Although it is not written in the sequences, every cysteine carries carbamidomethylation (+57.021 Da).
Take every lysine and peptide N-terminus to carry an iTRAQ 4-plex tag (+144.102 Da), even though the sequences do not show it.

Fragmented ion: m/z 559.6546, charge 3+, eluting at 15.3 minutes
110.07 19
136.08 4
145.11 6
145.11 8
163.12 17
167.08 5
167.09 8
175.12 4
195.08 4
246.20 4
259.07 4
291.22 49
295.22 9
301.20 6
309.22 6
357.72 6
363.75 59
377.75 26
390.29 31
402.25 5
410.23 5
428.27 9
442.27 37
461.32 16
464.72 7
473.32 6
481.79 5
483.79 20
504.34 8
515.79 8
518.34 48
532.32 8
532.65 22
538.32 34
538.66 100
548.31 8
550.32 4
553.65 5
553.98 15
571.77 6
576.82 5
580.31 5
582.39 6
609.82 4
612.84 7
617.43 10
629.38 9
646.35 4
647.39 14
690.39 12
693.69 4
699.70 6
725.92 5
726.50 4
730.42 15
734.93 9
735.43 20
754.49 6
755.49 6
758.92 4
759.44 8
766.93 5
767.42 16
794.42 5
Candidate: SKLHEM(ox)EGAVK - very high, 99%
Monoisotopic mass: 1675.9293 Da
Error: +7.6 ppm
Matched intensity: 44%
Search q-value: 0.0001
Protein: Myosin-11 (MYH11, P35749)
Fragment annotation: y1 291.22, y4 518.34, b5^2+ 442.27, prec-64^3+ 538.32, y2 390.29, b4^2+ 377.75, Imm-H 110.07, y3 461.32, y6-64 730.42, prec-17^3+ 553.98, y5 647.39, b3 617.43, y5-18 629.38, b2 504.34, b6^2+ 515.79, b3^2+ 309.22, b4 754.49, b7^2+ 580.31, y6 794.42, prec-18^3+ 553.65, a4 726.50

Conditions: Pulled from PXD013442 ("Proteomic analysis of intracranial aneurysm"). The sample derives from Homo sapiens. Conditions of this sample: material: brain vessel tissue; groups in itraq mix: control and three intracranial aneurysm subgroups (pooled). Proteolysis was carried out with trypsin. Fragmentation by HCD; spectra measured on LTQ Orbitrap.